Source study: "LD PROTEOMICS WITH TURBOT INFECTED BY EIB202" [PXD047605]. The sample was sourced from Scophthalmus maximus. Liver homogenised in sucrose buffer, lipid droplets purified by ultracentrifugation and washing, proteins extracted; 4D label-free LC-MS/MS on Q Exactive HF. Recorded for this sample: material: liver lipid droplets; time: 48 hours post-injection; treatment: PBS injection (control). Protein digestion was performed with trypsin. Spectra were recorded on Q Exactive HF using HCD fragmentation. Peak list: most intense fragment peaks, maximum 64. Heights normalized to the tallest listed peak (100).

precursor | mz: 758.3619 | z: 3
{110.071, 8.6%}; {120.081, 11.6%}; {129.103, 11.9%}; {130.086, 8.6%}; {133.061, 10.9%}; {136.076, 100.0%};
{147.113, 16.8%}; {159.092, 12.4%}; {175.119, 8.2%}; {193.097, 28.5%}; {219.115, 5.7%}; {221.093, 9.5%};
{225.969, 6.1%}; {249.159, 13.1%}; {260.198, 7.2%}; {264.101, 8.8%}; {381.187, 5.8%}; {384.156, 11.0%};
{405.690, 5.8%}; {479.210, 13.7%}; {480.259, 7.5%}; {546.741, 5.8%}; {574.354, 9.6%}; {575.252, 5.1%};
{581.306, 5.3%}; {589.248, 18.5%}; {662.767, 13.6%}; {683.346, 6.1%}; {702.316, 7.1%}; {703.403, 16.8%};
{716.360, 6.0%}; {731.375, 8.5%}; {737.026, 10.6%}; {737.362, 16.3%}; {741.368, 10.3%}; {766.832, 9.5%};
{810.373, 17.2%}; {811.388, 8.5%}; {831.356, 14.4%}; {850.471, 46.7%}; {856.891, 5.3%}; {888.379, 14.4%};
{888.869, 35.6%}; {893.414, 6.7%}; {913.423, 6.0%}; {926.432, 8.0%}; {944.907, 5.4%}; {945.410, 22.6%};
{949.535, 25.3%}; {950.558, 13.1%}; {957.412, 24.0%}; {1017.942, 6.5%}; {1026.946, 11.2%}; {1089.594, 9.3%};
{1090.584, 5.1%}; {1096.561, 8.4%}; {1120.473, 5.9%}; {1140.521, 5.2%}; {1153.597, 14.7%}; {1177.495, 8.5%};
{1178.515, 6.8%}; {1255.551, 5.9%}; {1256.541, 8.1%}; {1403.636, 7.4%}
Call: VGSHVTGGDM(+15.99)YGM(+15.99)VFENSLIK (prob. 90%)
Modifications: oxidation on M10 and oxidation on M13 | Calculated monoisotopic mass: 2272.0504 Da | Precursor mass error: +5.9 ppm | Explained intensity: 60% | Bond coverage: 13 of 20 | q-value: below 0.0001 | Observed mass: 2272.064 Da
Interpreted peaks:
imm H: 110.071
imm F: 120.081
a2: 129.103
y1-NH3: 130.086
imm Y: 136.076
y1: 147.113
internal YG-CO: 193.097
internal YG: 221.093
y2: 260.198
b4: 381.187
b9²⁺: 405.690
b10²⁺: 479.210
b5: 480.259
y5: 574.354
b6: 581.306
b12²⁺: 589.248
b13²⁺: 662.767
y6: 703.403
precursor-CH4SO³⁺: 737.026
precursor-CH4SO³⁺ isotope: 737.362
b9: 810.373
y7: 850.471
b10-CH4SO: 893.414
y8: 949.535
b10: 957.412
y10-CH4SO: 1089.594
y9: 1096.561
b11: 1120.473
y10: 1153.597
b12: 1177.495